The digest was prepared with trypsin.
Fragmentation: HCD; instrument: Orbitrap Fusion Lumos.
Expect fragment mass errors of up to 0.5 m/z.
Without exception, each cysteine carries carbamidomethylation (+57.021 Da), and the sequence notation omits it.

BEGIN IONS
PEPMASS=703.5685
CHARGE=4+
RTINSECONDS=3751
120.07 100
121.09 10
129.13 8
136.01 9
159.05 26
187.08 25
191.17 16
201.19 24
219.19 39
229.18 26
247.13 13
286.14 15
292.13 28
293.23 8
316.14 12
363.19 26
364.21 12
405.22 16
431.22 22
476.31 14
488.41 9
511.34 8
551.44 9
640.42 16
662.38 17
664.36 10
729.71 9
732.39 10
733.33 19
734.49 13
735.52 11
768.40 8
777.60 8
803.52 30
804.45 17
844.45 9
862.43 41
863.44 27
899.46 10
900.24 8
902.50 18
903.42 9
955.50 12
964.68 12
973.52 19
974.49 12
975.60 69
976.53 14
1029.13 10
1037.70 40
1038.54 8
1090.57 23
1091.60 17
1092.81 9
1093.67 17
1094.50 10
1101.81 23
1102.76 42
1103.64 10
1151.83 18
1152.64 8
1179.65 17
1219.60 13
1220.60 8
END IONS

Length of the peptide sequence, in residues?
24 residues.

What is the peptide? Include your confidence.
SGFAFVEFEDEHDAQEAVYELNHK
Est. probability: 99%
Close rivals: none

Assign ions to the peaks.
511.34 -> y4, 640.42 -> y5 +E, 803.52 -> y6 +Y, 902.50 -> y7 +V, 973.52 -> y8 +A, 1102.76 -> y9 +E, 777.60 -> y13^2, 899.46 -> y15^2 +DE, 1037.70 -> y17^2 +FE, 1151.83 -> y19^2 +VE, 292.13 -> b3 +SGF, 363.19 -> b4 +A, 129.13 -> y1-H2O, 955.50 -> b17^2 or y8-H2O, 120.07 -> immonium F, 136.01 -> immonium Y, 804.45 -> y6+i, 903.42 -> y7+i, 974.49 -> y8+i, 1103.64 -> y9+i

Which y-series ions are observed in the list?
y4, y5, y6, y7, y8, y9, y13, y15, y17 and y19.

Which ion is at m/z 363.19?
Assignment for m/z 363.19: b4, i.e. the first 4 residues (SGFA), charge 1+.

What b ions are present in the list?
b3 and b4.

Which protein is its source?
RRM domain-containing protein (A0A913WTZ4), residues 40 to 63.